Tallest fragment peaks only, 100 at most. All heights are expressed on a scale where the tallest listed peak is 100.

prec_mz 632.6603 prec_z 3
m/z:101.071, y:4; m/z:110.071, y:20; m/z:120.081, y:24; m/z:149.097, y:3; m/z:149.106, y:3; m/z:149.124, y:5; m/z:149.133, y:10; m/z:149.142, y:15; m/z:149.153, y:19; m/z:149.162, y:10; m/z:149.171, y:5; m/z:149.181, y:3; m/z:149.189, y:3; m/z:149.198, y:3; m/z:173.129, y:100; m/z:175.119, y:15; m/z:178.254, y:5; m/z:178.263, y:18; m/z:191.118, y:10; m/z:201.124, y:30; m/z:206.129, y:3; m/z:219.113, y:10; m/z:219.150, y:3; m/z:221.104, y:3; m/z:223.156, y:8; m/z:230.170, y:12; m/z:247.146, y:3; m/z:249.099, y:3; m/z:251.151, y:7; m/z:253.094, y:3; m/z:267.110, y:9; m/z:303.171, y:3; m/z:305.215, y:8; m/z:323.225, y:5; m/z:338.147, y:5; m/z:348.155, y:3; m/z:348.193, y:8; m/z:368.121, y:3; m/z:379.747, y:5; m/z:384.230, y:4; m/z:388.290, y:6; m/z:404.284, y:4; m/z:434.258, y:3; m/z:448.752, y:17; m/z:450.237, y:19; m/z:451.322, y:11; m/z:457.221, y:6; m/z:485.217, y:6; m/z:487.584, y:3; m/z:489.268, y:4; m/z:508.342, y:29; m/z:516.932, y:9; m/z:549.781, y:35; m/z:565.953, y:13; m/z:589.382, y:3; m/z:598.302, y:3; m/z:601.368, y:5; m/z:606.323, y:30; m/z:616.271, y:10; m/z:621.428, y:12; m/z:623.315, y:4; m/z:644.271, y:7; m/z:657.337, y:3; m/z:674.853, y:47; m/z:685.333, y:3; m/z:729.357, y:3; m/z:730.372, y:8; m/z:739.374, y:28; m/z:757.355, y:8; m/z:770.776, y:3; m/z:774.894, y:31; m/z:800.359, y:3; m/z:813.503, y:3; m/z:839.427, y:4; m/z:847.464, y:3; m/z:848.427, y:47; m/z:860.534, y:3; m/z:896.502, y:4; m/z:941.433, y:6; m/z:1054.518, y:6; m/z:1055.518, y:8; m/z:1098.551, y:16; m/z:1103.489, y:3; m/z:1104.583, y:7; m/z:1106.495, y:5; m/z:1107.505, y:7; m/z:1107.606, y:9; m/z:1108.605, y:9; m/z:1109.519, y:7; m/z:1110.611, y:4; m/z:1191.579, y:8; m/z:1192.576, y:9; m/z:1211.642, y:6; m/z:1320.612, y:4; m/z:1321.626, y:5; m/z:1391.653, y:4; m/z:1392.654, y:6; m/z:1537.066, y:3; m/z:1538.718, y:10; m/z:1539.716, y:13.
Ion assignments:
175.119 y(1)
384.230 y(3) 2+
896.502 y(4)
448.752 y(4) 2+
1098.551 y(6)
549.781 y(6) 2+
1211.642 y(7)
606.323 y(7) 2+
674.853 y(8) 2+
739.374 y(9) 2+
774.894 y(10) 2+
516.932 y(10) 3+
848.427 y(11) 2+
565.953 y(11) 3+
201.124 b(2)
348.193 b(3)
685.333 b(6)
730.372 y(9)-H2O 2+
839.427 y(11)-H2O 2+
173.129 a(2)
657.337 a(6)
191.118 internal FA-CO
219.113 internal FA
219.150 internal VF-CO
223.156 internal HI-CO
247.146 internal VF
249.099 internal EH-H2O
251.151 internal HI
267.110 internal EH
338.147 internal AEH
348.155 internal FAE
485.217 internal FAEH
110.071 imm H
120.081 imm F
305.215 tag ion
Leading candidate: TVFAEHISDEC[Carbamidomethyl]K[TMTpro]R
Match confidence: 0.99
Modified residues: carbamidomethylation on C11 and a TMTpro tag on K12 | Mass error: +3.1 ppm | Intensity explained: 57% | Cleavages seen: 9 of 12 | Protein: Large ribosomal subunit protein uL3 (Rpl3, P27659) | Position in protein: 104-116 | Measured neutral mass: 1894.959 Da | Order not shown by the fragments: T1-V2, S8-D9, C11-K12

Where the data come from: The sample is from Mus musculus. Experimental condition: material: heart. Protease: trypsin. Tandem mass spectra were obtained on Orbitrap Fusion Lumos by means of HCD fragmentation.